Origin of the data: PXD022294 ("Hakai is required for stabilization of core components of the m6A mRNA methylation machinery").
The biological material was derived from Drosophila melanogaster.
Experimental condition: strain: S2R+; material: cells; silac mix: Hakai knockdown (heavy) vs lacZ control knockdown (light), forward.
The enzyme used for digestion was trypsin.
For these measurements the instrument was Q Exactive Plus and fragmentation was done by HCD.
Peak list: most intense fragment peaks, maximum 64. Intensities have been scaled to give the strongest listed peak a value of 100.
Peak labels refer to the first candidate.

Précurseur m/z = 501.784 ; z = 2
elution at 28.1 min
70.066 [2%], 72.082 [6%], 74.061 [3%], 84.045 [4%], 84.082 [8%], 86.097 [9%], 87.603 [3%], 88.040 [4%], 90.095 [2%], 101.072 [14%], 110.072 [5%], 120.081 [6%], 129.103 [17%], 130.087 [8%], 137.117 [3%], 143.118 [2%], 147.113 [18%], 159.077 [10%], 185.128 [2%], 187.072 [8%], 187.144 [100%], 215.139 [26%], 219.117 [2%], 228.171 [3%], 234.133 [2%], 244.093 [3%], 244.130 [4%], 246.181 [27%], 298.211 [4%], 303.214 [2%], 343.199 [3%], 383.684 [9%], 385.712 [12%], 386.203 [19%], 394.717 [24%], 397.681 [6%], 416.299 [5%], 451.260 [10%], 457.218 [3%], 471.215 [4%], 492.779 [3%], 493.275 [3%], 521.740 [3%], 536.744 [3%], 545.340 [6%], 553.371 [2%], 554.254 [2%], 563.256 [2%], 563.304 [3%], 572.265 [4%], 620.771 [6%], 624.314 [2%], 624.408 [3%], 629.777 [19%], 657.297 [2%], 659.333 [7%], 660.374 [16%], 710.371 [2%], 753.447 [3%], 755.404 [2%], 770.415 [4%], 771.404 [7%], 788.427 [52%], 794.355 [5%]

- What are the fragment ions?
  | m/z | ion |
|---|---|
| 147.113 | y1 |
| 303.214 | y2 |
| 416.299 | y3 |
| 545.340 | y4 |
| 660.374 | y5 |
| 788.427 | y6 |
| 394.717 | y6²⁺ |
| 451.260 | y7²⁺ |
| 215.139 | b2 |
| 343.199 | b3 |
| 129.103 | y1-H2O |
| 130.087 | y1-NH3 |
| 770.415 | y6-H2O |
| 771.404 | y6-NH3 |
| 385.712 | y6-H2O²⁺ |
| 386.203 | y6-NH3²⁺ |
| 74.061 | a1 |
| 187.144 | a2 |
| 492.779 | precursor-H2O²⁺ |
| 493.275 | precursor-NH3²⁺ |
| 244.093 | QD internal |
| 84.045 | E-H2O immonium |
| 84.082 | K-NH3 immonium |
| 86.097 | L/I immonium |
| 88.040 | D immonium |
| 101.072 | Q immonium |

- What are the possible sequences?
  * TIQDEIRK (99%)

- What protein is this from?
  Coronin (coro, A0A0B4KEJ7), residues 466 to 473.

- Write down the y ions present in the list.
  y1, y2, y3, y4, y5, y6 and y7.

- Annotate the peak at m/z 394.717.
  The m/z 394.717 peak is y6²⁺, meaning the last 6 residues (QDEIRK), charge 2+.